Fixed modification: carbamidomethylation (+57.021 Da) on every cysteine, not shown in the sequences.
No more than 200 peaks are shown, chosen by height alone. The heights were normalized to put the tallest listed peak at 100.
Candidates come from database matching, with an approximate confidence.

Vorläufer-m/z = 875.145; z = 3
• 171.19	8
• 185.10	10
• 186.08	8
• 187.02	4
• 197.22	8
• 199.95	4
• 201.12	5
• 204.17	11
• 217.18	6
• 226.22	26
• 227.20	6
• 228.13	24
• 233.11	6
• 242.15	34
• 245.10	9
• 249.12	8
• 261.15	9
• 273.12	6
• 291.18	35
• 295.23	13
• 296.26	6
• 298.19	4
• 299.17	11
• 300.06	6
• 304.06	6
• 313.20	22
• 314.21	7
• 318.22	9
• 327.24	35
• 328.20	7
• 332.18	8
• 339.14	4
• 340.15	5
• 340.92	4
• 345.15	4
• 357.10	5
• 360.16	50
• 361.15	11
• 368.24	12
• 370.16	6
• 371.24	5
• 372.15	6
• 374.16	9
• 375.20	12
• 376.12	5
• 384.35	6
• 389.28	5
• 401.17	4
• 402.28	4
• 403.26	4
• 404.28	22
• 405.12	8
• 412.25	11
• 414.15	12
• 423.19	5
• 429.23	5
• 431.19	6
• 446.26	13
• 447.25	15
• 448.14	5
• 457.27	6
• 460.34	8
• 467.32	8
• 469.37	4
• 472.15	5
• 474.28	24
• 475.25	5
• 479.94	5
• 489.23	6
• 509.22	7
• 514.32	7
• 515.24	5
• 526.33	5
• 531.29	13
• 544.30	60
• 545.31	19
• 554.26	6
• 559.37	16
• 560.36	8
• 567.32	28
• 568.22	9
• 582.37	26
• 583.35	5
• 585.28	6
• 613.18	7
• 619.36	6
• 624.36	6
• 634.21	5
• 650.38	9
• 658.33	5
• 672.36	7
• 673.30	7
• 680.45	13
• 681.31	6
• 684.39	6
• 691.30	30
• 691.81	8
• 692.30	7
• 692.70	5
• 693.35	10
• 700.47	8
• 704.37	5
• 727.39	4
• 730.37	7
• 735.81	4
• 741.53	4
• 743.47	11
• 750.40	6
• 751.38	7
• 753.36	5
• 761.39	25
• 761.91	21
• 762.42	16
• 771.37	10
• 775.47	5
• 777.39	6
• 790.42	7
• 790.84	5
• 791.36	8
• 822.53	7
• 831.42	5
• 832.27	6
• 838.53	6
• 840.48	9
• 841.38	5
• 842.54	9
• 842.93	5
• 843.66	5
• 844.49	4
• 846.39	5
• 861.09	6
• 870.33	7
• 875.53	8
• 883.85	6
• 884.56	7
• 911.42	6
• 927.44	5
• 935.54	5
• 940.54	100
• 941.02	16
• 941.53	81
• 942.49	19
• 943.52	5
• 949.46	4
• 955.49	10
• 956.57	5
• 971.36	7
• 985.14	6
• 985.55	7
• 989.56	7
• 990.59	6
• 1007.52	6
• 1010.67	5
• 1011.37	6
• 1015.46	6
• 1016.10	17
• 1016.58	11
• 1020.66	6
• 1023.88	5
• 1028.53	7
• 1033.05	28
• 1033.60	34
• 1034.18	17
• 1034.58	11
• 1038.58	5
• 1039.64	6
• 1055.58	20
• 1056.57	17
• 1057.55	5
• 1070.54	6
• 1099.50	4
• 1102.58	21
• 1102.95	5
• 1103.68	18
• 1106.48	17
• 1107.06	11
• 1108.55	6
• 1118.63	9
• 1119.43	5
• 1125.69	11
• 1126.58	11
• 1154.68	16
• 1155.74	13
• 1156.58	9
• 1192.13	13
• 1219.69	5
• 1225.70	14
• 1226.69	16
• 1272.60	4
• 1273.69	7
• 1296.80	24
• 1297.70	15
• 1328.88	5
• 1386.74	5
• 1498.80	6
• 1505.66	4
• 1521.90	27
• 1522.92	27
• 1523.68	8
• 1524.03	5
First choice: LKAVFPSPFDPKAAVDPYLYLSGK 99%
Molecular formula: C127H191N27O33; Explained intensity: 31%; Neutral mass: 2622.413 Da
Peak annotations:
* 204.17 = y2+
* 242.15 = b2+
* 291.18 = y3+
* 295.23 = b3-H2O+
* 313.20 = b3+
* 404.28 = y4+
* 405.12 = y4+ 13C
* 412.25 = b4+
* 559.37 = b5+
* 560.36 = b5+ 13C
* 567.32 = y5+
* 568.22 = y5+ 13C
* 680.45 = y6+
* 681.31 = y6+ 13C
* 691.30 = b13-H2O++ or b13-NH3++
* 743.47 = b7+
* 761.39 = y14++
* 771.37 = y21+++
* 822.53 = b8-H2O+
* 840.48 = b8+
* 841.38 = b8+ 13C
* 842.54 = b16++
* 940.54 = y8+
* 941.02 = y17++
* 1033.05 = y19++
* 1055.58 = y9+
* 1102.58 = b10+
* 1106.48 = y20++
* 1154.68 = y10+
* 1155.74 = y10+ 13C
* 1225.70 = y11+
* 1296.80 = y12+
* 1297.70 = y12+ 13C
* 1521.90 = y14+
* 1522.92 = y14+ 13C

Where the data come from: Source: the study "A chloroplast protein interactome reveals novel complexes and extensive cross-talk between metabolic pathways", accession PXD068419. The sample analysed here came from Chlamydomonas reinhardtii. Experimental condition: material: cells; genotype: expressing Venus-3xFLAG-tagged chloroplast protein; treatment: anti-FLAG affinity purification; medium: TP medium, air bubbling, 150 umol photons m-2 s-1 light; extract: FLAG pull-down eluate, in-gel tryptic digest. Proteins were cut into peptides with trypsin. Recorded on Orbitrap Fusion Lumos. Low-resolution MS/MS; allow 0.5 m/z on fragment masses.